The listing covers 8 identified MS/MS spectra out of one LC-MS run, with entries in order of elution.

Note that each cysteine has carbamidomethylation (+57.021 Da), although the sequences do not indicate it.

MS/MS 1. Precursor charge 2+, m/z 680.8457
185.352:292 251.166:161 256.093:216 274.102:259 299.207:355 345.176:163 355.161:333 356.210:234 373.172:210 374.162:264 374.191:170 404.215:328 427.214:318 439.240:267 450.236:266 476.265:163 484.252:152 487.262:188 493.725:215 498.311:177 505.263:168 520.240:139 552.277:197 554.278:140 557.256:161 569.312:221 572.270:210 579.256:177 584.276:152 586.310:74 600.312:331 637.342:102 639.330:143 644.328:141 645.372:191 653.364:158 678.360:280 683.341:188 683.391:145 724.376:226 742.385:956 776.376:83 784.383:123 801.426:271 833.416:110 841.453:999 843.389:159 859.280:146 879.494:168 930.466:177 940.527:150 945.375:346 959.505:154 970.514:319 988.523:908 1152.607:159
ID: GESVFVAAHTSAGK
Assignment confidence: 90%
Annotation:
841.453  y9
742.385  y8
988.523  y10
355.161  b4-H2O
600.312  y6
970.514  y10-H2O
274.102  b3
724.376  y8-H2O
256.093  b3-H2O
373.172  b4
345.176  y4-NH3
520.240  b5

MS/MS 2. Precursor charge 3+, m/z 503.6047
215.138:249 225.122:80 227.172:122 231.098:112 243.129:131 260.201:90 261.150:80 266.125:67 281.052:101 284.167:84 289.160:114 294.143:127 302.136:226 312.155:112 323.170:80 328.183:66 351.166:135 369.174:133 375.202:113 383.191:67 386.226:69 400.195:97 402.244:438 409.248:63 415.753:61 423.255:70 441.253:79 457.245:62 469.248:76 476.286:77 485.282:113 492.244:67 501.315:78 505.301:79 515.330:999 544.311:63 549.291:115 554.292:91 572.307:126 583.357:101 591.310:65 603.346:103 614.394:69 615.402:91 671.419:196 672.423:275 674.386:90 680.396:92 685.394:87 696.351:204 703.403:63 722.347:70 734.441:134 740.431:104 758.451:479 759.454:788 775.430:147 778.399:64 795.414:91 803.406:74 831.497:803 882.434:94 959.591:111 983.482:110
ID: LIEAVTWFHQHK
Assignment confidence: 90%
Annotation:
696.351  y5
227.172  b2
549.291  y4
983.482  y7
882.434  y6
284.167  y2
492.244  y7^2+
409.248  b4-H2O

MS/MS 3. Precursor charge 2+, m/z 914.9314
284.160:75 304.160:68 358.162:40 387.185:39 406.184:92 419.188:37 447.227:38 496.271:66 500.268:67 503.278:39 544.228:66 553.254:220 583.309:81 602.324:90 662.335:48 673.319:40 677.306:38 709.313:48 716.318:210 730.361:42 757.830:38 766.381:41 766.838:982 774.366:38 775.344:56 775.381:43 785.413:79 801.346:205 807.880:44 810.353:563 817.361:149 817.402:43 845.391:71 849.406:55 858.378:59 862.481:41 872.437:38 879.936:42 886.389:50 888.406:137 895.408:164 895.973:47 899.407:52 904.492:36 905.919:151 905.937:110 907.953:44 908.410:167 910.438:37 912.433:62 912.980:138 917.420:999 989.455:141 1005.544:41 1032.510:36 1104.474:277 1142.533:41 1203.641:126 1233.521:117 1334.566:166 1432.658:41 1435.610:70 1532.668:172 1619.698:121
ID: LPADVGDENGETVIDER
Assignment confidence: 90%
Annotation:
801.346  y15-NH3^2+
905.919  precursor-H2O^2+
304.160  y2
496.271  b5
858.378  y16^2+
1432.658  y13
419.188  y3
1032.510  y9

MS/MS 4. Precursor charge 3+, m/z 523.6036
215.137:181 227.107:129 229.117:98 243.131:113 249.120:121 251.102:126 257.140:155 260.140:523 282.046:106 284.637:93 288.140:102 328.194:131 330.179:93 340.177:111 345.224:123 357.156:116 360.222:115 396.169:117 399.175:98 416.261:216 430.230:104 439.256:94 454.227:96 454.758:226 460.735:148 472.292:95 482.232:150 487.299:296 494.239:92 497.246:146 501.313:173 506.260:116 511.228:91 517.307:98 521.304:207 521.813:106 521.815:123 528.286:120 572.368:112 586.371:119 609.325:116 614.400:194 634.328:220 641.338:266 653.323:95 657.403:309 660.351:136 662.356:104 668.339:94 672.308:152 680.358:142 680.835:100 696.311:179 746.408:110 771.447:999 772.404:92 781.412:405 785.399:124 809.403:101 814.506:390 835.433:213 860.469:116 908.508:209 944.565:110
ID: TWPEFHNAVAAGLR
Assignment confidence: 99%
Annotation:
771.447  y8
260.140  a2
657.403  y7
487.299  y5
641.338  y12^2+
454.758  y9^2+
416.261  y4
908.508  y9
696.311  internal PEFHNA
328.194  y3-NH3
345.224  y3
528.286  y10^2+
586.371  y6
399.175  internal FHN
511.228  internal PEFH

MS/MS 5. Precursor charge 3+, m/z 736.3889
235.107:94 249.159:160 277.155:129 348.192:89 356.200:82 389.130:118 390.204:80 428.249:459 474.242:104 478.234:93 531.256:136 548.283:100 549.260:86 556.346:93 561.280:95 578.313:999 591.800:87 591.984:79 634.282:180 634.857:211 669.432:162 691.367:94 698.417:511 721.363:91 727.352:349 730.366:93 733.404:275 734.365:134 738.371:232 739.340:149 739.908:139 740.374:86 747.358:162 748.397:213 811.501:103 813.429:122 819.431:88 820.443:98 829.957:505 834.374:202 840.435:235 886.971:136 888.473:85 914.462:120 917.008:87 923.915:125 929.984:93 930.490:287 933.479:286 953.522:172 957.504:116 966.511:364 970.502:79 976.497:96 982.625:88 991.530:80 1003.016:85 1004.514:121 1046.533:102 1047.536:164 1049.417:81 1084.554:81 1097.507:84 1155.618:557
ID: IYASNPEDSFTLSILKPPSK
Assignment confidence: 90%
Annotation:
829.957  y15^2+
428.249  y4
930.490  y17^2+
1047.536  y19^2+
669.432  y6
249.159  a2
886.971  y16^2+
531.256  b5-H2O
277.155  b2
957.504  y18-NH3^2+
556.346  y5
929.984  b17-H2O^2+
348.192  b3
982.625  y9
549.260  b5

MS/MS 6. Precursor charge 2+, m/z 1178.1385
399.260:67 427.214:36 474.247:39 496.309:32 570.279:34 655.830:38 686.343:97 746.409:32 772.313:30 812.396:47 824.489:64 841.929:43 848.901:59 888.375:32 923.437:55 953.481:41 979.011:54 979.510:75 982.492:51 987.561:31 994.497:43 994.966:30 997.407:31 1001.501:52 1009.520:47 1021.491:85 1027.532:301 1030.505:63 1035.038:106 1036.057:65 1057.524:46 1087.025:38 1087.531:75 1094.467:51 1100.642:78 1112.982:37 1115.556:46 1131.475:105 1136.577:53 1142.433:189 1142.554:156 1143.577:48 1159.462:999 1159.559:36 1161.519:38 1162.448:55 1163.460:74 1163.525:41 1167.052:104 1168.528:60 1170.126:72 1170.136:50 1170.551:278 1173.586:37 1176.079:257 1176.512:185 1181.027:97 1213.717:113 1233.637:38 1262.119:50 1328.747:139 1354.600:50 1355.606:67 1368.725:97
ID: TAILPLSQYLLDPQTQAQQAR
Assignment confidence: 90%
Annotation:
1027.532  y9
1142.554  y10
1328.747  b12
1213.717  b11
1368.725  y12
1100.642  b10
979.510  y17^2+ 13C
399.260  b4
824.489  b8
979.011  y17^2+
1009.520  y9-H2O
496.309  b5

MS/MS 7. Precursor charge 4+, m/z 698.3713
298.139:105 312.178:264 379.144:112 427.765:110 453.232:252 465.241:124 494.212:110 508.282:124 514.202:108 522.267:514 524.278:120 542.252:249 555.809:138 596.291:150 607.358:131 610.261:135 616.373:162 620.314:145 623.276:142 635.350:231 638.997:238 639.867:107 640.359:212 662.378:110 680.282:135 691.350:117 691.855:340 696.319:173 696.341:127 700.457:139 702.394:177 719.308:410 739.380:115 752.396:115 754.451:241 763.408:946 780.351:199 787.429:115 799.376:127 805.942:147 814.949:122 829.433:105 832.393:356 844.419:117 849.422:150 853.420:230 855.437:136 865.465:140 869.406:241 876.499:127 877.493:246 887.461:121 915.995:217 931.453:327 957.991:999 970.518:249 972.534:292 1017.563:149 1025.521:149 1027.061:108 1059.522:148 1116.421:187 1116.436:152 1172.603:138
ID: HEVVGLQLPILNMSSLQVIYEDHR
Assignment confidence: 90%
Annotation:
957.991  y16^2+
763.408  b7
522.267  b5
719.308  y5
832.393  y6
931.453  y7
312.178  y2
638.997  y16^3+
635.350  b6
1059.522  y8
1172.603  y9
607.358  a6
876.499  b8
465.241  b4

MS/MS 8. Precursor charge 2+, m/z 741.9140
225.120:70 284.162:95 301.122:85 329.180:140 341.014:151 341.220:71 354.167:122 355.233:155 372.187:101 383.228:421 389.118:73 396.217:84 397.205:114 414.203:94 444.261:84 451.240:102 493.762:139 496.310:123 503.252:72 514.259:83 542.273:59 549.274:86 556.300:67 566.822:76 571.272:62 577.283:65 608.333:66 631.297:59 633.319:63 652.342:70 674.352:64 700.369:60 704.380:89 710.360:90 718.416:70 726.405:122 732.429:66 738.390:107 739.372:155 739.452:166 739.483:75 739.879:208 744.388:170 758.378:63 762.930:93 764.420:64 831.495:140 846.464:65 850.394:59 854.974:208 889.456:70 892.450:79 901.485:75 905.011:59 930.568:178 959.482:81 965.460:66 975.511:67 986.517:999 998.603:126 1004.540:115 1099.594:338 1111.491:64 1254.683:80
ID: (-17.03)-QLEAQVLTIDTLR
Assignment confidence: 90%
Annotation:
930.568  y8
831.495  y7
354.167  b3
225.120  b2
652.342  b6
718.416  y6

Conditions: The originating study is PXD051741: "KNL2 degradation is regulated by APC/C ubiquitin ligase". The sample originates from Arabidopsis thaliana. Experimental condition: extract: IgG bead affinity purification, in-gel tryptic digest. Proteolysis: trypsin. The mass spectrometer used for acquisition was maXis.